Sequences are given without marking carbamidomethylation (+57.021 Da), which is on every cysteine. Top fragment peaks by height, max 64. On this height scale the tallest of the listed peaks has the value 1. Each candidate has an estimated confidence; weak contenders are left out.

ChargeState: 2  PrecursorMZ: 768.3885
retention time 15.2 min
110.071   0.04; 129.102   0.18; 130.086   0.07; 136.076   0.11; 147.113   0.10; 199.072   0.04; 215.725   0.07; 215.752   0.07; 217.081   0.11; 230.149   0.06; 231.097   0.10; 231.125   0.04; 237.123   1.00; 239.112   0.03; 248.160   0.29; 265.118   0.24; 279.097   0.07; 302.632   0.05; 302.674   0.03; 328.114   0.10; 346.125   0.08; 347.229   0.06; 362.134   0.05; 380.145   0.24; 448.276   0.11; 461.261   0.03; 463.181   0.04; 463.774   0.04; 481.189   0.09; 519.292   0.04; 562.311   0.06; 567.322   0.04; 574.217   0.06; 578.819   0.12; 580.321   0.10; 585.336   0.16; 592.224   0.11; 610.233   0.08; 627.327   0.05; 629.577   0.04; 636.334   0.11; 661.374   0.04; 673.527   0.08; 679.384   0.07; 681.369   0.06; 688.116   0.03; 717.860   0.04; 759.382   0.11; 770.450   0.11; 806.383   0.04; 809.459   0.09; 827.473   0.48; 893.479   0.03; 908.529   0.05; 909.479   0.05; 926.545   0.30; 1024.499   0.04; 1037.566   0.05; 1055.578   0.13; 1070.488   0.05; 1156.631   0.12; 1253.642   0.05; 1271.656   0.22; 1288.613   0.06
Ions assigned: 147.113 y1+ +K, 248.160 y2+ +T, 347.229 y3+ +V, 448.276 y4+ +T, 585.336 y5+ +H, 770.450 y7+ +GK, 827.473 y8+ +G, 926.545 y9+ +V, 463.774 y9++, 1055.578 y10+ +E, 1156.631 y11+ +T, 578.819 y11++, 1271.656 y12+ +D, 636.334 y12++, 717.860 y13++ +Y, 265.118 b2+ +TY, 380.145 b3+ +D, 481.189 b4+ +T, 610.233 b5+ +E, 1288.613 b12+, 129.102 y1-H2O+, 130.086 y1-NH3+, 230.149 y2-H2O+, 567.322 y5-H2O+, 809.459 y8-H2O+, 908.529 y9-H2O+, 1037.566 y10-H2O+, 519.292 y10-H2O++, 1253.642 y12-H2O+, 627.327 y12-H2O++, 362.134 b3-H2O+, 463.181 b4-H2O+, 592.224 b5-H2O+, 1070.488 b10-H2O+, 237.123 a2+, 759.382 parent-H2O++, 199.072 DT-H2O internal, 217.081 DT internal, 231.097 TE internal, 239.112 HT internal, 279.097 YD internal, 328.114 DTE-H2O internal, 346.125 DTE internal, 110.071 imm H, 136.076 imm Y
Possible sequences:
- TYDTEVGGKHTVTK [0.99]
Elemental formula: C66H106N18O24
Calculated mass: 1534.7627 Da
Error: -0.2 ppm
Intensity explained: 86%
Bonds covered: 12 of 13
From protein: Fimbrin (EmuJ_000786800, A0A068Y664)
Protein positions: 95-108
Protein's organism: Echinococcus multilocularis
Measured neutral mass: 1534.762 Da
Residues the ladder does not order: G8-K9

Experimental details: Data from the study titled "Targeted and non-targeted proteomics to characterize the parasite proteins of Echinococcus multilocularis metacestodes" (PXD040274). Species sampled: Echinococcus multilocularis. Digestion protease: trypsin. Fragmentation was done with HCD.